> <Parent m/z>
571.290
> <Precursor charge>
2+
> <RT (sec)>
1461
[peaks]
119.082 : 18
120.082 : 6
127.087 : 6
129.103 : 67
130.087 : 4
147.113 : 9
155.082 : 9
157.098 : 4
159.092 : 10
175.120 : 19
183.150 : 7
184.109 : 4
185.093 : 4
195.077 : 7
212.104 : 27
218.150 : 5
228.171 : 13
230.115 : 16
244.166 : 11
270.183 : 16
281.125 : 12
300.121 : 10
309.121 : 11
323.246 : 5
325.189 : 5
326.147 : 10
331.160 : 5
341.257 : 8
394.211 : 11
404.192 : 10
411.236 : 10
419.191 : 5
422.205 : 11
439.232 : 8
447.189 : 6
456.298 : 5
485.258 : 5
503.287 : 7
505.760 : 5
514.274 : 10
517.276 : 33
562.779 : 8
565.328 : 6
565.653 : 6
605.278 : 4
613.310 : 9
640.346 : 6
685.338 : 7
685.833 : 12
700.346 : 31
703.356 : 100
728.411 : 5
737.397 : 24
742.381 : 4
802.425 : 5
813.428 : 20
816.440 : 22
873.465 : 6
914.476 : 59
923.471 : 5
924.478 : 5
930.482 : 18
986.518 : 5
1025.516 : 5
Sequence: GGPNIWLNDR
Match confidence: 0.90
Modified residues: none; Calculated mass: 1140.5676 Da; Matched intensity: 39%; Bond coverage: 7 of 9; From protein: nitrate reductase (quinone) (DEACI_1355, A0A8S0WF62); Taxon: Acididesulfobacillus acetoxydans; Observed mass: 1140.565 Da
Peak annotations: 175.120 is y1; 404.192 is y3; 517.276 is y4; 703.356 is y5; 816.440 is y6; 930.482 is y7; 514.274 is y8++; 212.104 is b3; 326.147 is b4; 439.232 is b5; 505.760 is y8-NH3++; 309.121 is b4-NH3; 422.205 is b5-NH3; 184.109 is a3; 411.236 is a5; 562.779 is parent-NH3++; 325.189 is internal PNI; 159.092 is W immonium
Likely co-fragmented peptide: VKLPSDFWPHGEVAK (3+), giving 147.113 is y1; 218.150 is y2; 228.171 is b2; 341.257 is b3; 503.287 is y5; 640.346 is y6; 737.397 is y7; 923.471 is y8

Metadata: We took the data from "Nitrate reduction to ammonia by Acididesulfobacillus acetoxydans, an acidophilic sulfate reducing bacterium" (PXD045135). Material from Acididesulfobacillus acetoxydans was analysed. Experimental condition: strain: DSM 29876; material: cells; medium: anoxic basal medium with glycerol and yeast extract; time: mid-exponential phase; treatment: nitrate as electron acceptor (20 mM nitrate). Digestion was done with trypsin. Acquired on Orbitrap Exploris 480 with HCD.